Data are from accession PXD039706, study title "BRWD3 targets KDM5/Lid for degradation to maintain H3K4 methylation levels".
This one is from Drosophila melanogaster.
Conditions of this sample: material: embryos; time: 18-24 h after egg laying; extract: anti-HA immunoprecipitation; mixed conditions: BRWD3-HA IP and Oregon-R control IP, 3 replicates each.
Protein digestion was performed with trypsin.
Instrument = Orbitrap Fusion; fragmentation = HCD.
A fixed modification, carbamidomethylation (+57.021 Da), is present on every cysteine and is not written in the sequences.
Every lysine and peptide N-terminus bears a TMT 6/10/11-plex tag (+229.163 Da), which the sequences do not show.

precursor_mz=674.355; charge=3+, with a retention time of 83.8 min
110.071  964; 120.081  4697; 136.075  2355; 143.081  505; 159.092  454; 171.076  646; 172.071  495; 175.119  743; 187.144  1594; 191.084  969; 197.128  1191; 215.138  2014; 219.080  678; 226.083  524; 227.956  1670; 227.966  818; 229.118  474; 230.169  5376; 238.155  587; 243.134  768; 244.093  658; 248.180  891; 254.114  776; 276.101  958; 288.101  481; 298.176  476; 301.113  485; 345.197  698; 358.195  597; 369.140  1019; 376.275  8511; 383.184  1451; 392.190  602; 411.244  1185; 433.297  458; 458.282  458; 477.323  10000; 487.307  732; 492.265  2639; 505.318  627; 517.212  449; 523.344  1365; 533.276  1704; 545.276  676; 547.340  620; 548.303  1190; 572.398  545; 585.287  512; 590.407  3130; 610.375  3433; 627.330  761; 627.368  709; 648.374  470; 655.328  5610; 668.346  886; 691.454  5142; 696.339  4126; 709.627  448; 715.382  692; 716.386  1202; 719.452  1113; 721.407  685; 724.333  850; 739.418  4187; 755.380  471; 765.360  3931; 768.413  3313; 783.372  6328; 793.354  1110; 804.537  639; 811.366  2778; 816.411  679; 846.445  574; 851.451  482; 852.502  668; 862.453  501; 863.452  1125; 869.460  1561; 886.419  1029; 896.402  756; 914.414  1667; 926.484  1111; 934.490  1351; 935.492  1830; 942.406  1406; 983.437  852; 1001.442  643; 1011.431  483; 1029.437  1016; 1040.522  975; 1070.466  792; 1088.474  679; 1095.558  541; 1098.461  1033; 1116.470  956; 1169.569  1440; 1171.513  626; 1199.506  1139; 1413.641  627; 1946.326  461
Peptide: FDYITGNEIESFK
Match confidence: 90%
Alternative assignments: n/a
Monoisotopic mass: 2020.0559 Da
Explained intensity: 35%
Protein: Serine-threonine kinase receptor-associated protein (wmd, Q9W1N4)
Species: Drosophila melanogaster
Precursor neutral mass: 2020.043 Da
Residues whose order the peaks leave open: F1-D2
Annotated peaks: y1 at 376.275 | y2 at 523.344 | y3 at 610.375 | y4 at 739.418 | y5 at 852.502 | y7++ at 548.303 | y9++ at 627.330 | b2 at 492.265 | b3 at 655.328 | b4 at 768.413 | b5 at 869.460 | b6 at 926.484 | b7 at 1040.522 | b8 at 1169.569 | y4-H2O at 721.407 | b5-H2O at 851.451 | int GNE at 301.113 | immonium F at 120.081 | immonium Y at 136.075 | intact tag at 230.169